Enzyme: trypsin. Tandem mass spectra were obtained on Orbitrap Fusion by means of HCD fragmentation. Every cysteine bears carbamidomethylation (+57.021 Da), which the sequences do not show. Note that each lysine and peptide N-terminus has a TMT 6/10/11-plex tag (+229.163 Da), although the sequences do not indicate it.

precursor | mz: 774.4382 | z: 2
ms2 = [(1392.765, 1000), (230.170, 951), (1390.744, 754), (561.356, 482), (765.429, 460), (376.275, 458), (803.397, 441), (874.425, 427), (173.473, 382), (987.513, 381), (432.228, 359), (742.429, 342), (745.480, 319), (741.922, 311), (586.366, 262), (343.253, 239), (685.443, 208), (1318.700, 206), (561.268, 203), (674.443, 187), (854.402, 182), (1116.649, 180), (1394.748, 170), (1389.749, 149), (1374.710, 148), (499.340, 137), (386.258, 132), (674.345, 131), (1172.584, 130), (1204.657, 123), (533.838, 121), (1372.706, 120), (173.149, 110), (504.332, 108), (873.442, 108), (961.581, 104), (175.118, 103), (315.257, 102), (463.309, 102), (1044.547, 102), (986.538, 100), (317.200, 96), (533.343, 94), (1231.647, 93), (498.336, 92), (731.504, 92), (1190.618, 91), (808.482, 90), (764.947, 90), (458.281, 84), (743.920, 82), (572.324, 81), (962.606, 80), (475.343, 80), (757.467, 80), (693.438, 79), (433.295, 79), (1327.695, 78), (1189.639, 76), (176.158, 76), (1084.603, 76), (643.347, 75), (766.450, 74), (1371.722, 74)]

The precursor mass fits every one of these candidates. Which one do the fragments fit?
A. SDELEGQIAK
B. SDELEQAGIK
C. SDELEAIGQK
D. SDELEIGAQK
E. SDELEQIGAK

Best fit: C

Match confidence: confident
Peak labels:
376.275 → y1 +K
504.332 → y2 +Q
561.356 → y3 +G
674.443 → y4 +I
745.480 → y5 +A
1116.649 → y8 +ELE
317.200 → b1 +S
432.228 → b2 +D
561.268 → b3 +E
674.345 → b4 +L
803.397 → b5 +E
874.425 → b6 +A
987.513 → b7 +I
1044.547 → b8 +G
1172.584 → b9 +Q
765.429 → parent-H2O++
230.170 → intact tag